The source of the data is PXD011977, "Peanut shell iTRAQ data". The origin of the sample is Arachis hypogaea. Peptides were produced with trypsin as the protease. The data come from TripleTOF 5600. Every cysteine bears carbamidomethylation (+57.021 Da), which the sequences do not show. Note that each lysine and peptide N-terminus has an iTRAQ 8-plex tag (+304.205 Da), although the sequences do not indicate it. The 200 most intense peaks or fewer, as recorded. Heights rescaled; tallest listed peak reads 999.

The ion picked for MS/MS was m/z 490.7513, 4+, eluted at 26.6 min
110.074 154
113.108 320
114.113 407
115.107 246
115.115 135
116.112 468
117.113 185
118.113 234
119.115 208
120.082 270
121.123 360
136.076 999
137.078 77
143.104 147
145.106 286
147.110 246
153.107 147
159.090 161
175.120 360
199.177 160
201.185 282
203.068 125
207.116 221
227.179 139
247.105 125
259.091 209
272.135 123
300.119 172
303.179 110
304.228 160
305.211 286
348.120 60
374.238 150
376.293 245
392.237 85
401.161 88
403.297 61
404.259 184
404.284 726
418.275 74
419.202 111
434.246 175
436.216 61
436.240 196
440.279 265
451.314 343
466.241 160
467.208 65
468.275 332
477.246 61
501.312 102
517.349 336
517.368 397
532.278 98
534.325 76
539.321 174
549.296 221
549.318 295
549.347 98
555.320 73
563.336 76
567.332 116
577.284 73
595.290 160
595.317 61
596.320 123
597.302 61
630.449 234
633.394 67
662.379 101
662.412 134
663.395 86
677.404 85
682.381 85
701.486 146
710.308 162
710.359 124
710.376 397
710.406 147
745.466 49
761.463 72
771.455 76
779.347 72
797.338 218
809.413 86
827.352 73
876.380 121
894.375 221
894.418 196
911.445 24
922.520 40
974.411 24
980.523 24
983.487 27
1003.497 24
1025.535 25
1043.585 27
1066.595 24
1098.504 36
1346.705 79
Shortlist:
  VILAYSDPSDEYQR (confidence 99%)
Chemical formula: C80[13C]7H134N21[15N]O29
Theoretical neutral mass: 1958.9892 Da
Residues the ladder does not order: Y5-D7
Peak labels:
175.120,y1+ +R
303.179,y2+ +Q
466.241,y3+ +Y
595.290,y4+ +E
710.308,y5+ +D
797.338,y6+ +S
894.375,y7+ +P
404.284,b1+ +V
517.368,b2+ +I
630.449,b3+ +L
701.486,b4+ +A
1066.595,b7+ +YSD
577.284,y4-H2O+
779.347,y6-H2O+
876.380,y7-H2O+
376.293,a1+
300.119,internal-SDP
136.076,imm(Y)
305.211,intact tag
113.108,reporter
114.113,reporter
115.107,reporter
115.115,reporter
116.112,reporter
117.113,reporter
118.113,reporter
119.115,reporter
137.078,imm(Y) 13C